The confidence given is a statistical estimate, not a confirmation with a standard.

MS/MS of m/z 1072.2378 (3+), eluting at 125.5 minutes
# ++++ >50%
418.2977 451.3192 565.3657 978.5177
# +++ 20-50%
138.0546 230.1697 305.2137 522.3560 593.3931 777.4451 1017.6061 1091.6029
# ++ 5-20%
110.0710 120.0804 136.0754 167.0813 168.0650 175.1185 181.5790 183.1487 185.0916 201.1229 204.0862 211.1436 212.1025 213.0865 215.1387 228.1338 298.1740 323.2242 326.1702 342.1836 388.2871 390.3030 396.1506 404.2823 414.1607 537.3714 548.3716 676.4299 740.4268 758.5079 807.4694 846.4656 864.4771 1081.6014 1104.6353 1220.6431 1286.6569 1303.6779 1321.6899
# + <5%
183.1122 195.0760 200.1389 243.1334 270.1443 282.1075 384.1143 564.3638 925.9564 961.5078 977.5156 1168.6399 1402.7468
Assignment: (+304.21)-LFPDSNLETVLNNDGLSPLMM(+15.99)AAK(+304.21)
Confidence in the match: probable
PTMs: a TMTpro tag on the N-terminus, oxidation on M21 and a TMTpro tag on K24; Molecular formula: C129[13C]14H234N30[15N]4O44S2; Theoretical neutral mass: 3213.6911 Da; Precursor mass error: +0.2 ppm; Share of listed intensity explained: 78%; Backbone bonds with an ion: 14 of 23; Protein: Transient receptor potential cation channel subfamily V member 4 (Trpv4, Q9EPK8); Species: Mus musculus; Order taken from the database: P3-D4, V10-L16, P18-M20
Labelled peaks: 120.0804: immonium F | 167.0813: internal SP-H2O | 183.1122: internal TV-H2O | 183.1487: internal PL-CO | 185.0916: internal SP | 200.1389: internal NL-CO | 201.1229: internal TV | 211.1436: internal PL | 213.0865: internal PD | 215.1387: internal LE-CO | 228.1338: internal NL | 243.1334: internal LE | 298.1740: internal LSP | 305.2137: cleaved tag | 342.1836: internal PLM | 390.3030: a1 | 414.1607: internal PDSN | 418.2977: b1 | 451.3192: y1 | 522.3560: y2 | 537.3714: a2 | 565.3657: b2 | 593.3931: y3 | 676.4299: y4-CH4SO | 740.4268: y4 | 777.4451: b4 | 807.4694: y5-CH4SO | 846.4656: b5-H2O | 864.4771: b5 | 978.5177: b6 | 1017.6061: y7-CH4SO | 1081.6014: y7 | 1091.6029: b7 | 1104.6353: y8-CH4SO | 1168.6399: y8 | 1220.6431: b8 | 1303.6779: b9-H2O | 1321.6899: b9 | 1402.7468: b10-H2O

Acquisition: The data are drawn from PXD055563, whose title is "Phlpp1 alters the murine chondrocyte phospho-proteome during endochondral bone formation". The biological material was derived from Mus musculus. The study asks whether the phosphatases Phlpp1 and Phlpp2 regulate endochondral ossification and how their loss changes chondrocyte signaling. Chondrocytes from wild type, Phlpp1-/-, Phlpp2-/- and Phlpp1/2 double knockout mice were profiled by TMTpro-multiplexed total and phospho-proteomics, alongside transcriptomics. Conditions of this sample: material: chondrocytes; extract: total protein (unenriched); fraction: 12. Digested with trypsin. Instrument | Orbitrap Fusion Lumos.